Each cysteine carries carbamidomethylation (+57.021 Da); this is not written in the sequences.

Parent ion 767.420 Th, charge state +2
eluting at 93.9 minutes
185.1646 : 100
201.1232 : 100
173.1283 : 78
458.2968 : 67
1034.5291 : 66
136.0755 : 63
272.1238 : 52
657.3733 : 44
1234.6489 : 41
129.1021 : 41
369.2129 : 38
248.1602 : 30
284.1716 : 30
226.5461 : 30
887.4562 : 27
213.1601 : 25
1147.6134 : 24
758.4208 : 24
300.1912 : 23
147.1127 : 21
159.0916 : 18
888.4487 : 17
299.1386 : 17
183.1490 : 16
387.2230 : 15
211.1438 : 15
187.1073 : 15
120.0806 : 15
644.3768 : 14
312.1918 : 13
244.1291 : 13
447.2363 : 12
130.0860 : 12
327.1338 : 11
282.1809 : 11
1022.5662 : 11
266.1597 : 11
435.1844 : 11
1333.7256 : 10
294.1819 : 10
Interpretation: SLVSIFETPLYHK
Match confidence: 99%
Elemental formula: C73H112N16O20; Calculated mass: 1532.8239 Da; Explained intensity: 76%; Cleavages seen: 10 of 12; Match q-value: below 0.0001; Organism: Fervidobacterium pennivorans; Measured neutral mass: 1532.825 Da; Stretches of unproven order: S1-L2, P9-L10
Fragment matches: 147.11 [y1], 284.17 [y2], 447.24 [y3], 657.37 [y5], 758.42 [y6], 887.46 [y7], 1034.53 [y8], 1147.61 [y9], 1234.65 [y10], 1333.73 [y11], 201.12 [b2], 300.19 [b3], 387.22 [b4], 129.10 [y1-H2O], 130.09 [y1-NH3], 266.16 [y2-H2O], 282.18 [b3-H2O], 369.21 [b4-H2O], 173.13 [a2], 183.15 [internal PL-CO], 185.16 [internal LV-CO], 187.11 [internal VS], 211.14 [internal PL], 213.16 [internal LV], 294.18 [internal TPL-H2O], 312.19 [internal TPL], 120.08 [immonium F], 136.08 [immonium Y]

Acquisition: Sample from Fervidobacterium pennivorans DSM 9078. For digestion, trypsin was used. The peptides were measured on Orbitrap Exploris 480.